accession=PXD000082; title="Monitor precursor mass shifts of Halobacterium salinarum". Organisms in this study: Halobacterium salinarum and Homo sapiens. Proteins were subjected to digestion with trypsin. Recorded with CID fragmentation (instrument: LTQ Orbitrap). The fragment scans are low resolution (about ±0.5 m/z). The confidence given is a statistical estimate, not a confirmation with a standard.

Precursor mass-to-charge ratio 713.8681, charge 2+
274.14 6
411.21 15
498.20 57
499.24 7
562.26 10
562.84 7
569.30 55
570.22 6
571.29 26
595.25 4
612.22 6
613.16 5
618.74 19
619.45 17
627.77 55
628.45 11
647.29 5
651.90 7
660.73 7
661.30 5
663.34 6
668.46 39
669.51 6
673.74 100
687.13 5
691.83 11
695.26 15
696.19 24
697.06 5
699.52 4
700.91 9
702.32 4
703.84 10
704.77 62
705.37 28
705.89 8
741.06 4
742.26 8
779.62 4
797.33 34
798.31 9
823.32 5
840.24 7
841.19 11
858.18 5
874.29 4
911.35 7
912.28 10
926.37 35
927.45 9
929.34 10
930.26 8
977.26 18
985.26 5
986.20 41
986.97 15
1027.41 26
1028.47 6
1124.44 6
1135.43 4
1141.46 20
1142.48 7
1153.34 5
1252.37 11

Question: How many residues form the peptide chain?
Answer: The peptide is 13 residues long.

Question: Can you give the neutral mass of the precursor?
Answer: Applying (m/z − 1.00728) × 2 yields 1425.722 Da.

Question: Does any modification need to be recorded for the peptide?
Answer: Nope.

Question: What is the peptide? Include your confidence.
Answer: TALNTEEVASHVR 99%

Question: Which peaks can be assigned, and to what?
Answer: y2 (274.14) | y3 (411.21) | y4 (498.20) | y4 13C (499.24) | y10-H2O^2 (562.26) | y5 (569.30) | y5 13C (570.22) | y10^2 (571.29) | b6-H2O (612.22) | y11^2 (627.77) | y12^2 (663.34) | y6 (668.46) | y6 13C (669.51) | precursor-H2O^2 (704.77) | b7-NH3 (742.26) | y7 (797.33) | y7 13C (798.31) | b8-H2O (840.24) | b9-H2O (911.35) | b9-NH3 (912.28) | y8 (926.37) | y8 13C (927.45) | b9 (929.34) | y9 (1027.41) | y9 13C (1028.47) | y10-NH3 (1124.44) | b11-H2O (1135.43) | y10 (1141.46) | y10 13C (1142.48) | b11 (1153.34)